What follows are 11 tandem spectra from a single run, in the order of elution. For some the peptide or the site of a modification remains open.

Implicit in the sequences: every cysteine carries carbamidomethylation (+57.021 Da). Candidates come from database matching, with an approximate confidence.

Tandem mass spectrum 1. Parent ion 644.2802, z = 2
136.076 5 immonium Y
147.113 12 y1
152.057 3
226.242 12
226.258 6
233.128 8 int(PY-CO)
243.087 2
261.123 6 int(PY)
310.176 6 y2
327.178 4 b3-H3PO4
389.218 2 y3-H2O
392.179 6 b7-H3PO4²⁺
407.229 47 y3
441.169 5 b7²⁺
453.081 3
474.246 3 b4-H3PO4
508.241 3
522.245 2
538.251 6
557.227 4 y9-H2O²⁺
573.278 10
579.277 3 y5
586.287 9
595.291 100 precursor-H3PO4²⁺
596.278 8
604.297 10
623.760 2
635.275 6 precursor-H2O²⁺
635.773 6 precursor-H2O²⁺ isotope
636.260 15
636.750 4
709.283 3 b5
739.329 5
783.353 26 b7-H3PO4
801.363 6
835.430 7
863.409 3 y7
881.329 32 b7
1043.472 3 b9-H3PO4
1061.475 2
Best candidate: RTS(ph)FHGDPYK
Certainty: 75%
Runners-up: RT(ph)SFHGDPYK (25%)
Precursor neutral mass: 1286.546 Da

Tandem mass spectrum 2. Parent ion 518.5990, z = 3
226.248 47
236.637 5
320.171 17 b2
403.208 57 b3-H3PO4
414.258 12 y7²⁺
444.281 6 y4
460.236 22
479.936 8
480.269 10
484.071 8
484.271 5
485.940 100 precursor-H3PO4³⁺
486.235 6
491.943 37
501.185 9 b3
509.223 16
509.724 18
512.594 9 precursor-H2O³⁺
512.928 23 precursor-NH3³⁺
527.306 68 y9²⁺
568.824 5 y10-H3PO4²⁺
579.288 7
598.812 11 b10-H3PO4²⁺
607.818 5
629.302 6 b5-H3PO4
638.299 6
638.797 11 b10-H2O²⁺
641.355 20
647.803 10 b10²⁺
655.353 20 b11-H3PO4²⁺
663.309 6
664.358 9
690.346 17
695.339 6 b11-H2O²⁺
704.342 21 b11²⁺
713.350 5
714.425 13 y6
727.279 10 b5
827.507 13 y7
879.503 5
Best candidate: RYT(ph)PELNRPSLK
Certainty: 99%
Precursor neutral mass: 1552.775 Da

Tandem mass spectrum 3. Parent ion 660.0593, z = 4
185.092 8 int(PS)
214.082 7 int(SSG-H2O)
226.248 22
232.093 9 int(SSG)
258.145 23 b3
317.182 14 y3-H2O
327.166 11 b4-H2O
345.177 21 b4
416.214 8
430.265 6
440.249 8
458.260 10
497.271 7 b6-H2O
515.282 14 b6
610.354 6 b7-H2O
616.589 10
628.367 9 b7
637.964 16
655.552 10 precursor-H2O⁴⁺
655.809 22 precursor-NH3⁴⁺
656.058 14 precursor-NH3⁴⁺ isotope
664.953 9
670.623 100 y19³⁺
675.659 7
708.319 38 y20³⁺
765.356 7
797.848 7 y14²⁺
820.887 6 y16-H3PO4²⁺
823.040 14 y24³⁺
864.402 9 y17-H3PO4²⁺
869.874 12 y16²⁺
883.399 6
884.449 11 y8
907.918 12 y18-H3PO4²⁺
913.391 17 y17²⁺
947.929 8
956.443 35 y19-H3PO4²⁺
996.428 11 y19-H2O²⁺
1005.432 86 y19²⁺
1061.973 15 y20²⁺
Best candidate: VASSGILPSSGSGSDRQS(ph)PLHDSTSK
Certainty: 60%
Runners-up: VASSGILPSSGSGS(ph)DRQSPLHDSTSK (10%); VASSGILPSSGSGSDRQSPLHDSTS(ph)K (10%)
Precursor neutral mass: 2636.208 Da

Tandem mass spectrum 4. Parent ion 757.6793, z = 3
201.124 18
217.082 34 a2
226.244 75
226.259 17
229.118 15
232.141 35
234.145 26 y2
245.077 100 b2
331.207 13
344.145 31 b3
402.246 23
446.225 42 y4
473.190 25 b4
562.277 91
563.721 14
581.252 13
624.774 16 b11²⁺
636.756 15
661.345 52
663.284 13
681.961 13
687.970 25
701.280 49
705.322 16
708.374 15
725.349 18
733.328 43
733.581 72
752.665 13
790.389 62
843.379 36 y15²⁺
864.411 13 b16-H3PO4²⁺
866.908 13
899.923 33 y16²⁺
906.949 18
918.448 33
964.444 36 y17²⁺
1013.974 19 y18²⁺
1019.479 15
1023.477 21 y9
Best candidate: DEVEISATHHEPVIS(ph)TPDSK
Certainty: 50%
Runners-up: DEVEISATHHEPVIST(ph)PDSK (40%)
Precursor neutral mass: 2270.016 Da

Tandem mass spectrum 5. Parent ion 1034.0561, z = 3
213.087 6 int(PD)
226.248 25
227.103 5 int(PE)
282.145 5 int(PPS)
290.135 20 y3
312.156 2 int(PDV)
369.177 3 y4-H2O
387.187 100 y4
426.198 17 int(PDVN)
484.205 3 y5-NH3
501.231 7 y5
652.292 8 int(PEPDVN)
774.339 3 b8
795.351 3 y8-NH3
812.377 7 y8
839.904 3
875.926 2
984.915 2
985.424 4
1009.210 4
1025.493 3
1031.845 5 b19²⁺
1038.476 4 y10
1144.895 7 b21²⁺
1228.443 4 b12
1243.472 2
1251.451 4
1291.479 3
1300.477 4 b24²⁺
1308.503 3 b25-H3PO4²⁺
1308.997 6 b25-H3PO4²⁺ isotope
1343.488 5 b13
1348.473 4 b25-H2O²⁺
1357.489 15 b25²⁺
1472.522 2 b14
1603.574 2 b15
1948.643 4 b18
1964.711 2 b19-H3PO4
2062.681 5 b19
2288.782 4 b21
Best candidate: GGATTDRDS(ph)TGEDEMDDDNPEPDVNPPSS
Certainty: 60%
Runners-up: GGATTDRDST(ph)GEDEMDDDNPEPDVNPPSS (25%)
Precursor neutral mass: 3099.146 Da

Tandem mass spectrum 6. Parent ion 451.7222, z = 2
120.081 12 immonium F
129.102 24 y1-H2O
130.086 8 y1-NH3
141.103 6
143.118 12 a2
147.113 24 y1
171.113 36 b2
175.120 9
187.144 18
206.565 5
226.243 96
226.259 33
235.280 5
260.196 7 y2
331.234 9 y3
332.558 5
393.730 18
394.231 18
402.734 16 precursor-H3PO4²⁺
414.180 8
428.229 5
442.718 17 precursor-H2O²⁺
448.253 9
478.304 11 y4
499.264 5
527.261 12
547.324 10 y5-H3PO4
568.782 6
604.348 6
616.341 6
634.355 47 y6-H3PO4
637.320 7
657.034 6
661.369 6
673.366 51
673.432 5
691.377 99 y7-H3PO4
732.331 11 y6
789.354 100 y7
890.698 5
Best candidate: IGSS(ph)FALK
Certainty: 90%
Runners-up: IGS(ph)SFALK (5%)
Precursor neutral mass: 901.430 Da

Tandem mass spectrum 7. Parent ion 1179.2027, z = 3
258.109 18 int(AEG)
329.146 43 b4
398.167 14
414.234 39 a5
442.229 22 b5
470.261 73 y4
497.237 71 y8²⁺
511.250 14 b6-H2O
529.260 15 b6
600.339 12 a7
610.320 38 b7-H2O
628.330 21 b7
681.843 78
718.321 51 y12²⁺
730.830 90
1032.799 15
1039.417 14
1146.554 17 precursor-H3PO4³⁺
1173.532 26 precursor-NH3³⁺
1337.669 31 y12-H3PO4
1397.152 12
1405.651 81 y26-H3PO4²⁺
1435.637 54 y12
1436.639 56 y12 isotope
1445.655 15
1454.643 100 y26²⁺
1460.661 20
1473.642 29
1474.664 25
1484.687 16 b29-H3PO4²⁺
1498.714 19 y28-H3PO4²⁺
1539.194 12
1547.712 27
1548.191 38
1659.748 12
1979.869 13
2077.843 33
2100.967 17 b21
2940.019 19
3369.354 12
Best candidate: AAEGISVPDNSQGQSDKDTSIPETDEKVS(ph)PPEK
Certainty: 60%
Precursor neutral mass: 3534.586 Da

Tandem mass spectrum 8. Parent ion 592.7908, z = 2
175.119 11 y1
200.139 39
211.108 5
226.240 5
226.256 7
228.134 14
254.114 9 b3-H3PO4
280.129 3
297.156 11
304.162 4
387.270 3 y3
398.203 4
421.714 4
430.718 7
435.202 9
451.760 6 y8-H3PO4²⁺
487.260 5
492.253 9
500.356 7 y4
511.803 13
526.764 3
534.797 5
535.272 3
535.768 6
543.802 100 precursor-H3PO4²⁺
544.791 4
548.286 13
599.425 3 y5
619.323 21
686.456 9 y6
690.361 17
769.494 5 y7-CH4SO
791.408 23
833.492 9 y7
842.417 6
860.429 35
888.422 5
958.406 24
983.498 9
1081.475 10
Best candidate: SPS(ph)M(ox)SVLLVR
Certainty: 60%
Runners-up: S(ph)PSM(ox)SVLLVR (40%)
Protein: Transducin/WD40 repeat-like superfamily protein (At5g02430, A0A178UCH9)
Precursor neutral mass: 1183.567 Da

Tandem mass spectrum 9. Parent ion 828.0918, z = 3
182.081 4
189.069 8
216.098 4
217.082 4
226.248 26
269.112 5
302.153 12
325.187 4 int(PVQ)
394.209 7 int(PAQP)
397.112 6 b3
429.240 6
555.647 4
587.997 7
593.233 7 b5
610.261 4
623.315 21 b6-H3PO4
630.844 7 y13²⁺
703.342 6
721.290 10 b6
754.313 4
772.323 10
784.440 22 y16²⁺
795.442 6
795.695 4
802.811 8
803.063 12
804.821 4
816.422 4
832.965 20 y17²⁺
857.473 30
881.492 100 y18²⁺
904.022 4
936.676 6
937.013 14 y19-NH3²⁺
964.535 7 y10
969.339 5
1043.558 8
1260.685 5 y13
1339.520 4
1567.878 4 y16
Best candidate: TQS(ph)PVQPPPPLPAQPHSAAGGVIR
Certainty: 55%
Runners-up: T(ph)QSPVQPPPPLPAQPHSAAGGVIR (35%)
Precursor neutral mass: 2481.254 Da

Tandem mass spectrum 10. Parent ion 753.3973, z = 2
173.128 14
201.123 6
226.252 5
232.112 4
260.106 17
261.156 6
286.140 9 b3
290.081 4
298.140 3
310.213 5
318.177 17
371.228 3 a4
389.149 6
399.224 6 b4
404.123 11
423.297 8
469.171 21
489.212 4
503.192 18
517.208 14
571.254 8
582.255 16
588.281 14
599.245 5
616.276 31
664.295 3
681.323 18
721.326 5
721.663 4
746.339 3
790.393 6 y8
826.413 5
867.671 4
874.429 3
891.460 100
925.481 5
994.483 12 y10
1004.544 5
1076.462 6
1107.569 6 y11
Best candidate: AVDIIGFGTGAEVEK
Certainty: 90%
Precursor neutral mass: 1504.780 Da

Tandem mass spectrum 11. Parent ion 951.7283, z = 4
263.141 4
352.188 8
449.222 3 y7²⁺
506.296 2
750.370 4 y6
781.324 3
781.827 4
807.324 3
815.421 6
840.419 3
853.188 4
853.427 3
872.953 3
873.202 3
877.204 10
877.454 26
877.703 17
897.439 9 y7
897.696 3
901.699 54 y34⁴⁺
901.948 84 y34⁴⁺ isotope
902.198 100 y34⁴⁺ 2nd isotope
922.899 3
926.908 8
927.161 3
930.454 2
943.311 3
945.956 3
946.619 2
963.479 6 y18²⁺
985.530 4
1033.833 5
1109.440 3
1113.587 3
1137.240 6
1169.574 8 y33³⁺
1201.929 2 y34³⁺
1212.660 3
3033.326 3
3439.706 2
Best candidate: SLPPPITPS(ph)PSISSTAHKPAISSTSGSQLFSFGHFR
Certainty: 20%
Runners-up: SLPPPIT(ph)PSPSISSTAHKPAISSTSGSQLFSFGHFR (15%); SLPPPITPSPSIS(ph)STAHKPAISSTSGSQLFSFGHFR (5%)
Precursor neutral mass: 3802.884 Da

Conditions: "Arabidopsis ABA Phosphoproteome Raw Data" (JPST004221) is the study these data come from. Taxon: Arabidopsis thaliana. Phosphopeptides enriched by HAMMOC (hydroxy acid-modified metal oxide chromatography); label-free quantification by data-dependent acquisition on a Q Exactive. Conditions of this sample: strain: Col-0; genotype: wild type; material: root; treatment: abscisic acid (ABA); dose: 50 µM; time: 0 min; extract: phosphopeptide enrichment (HAMMOC). enzyme=trypsin. Note that the data were acquired on Q Exactive with HCD fragmentation.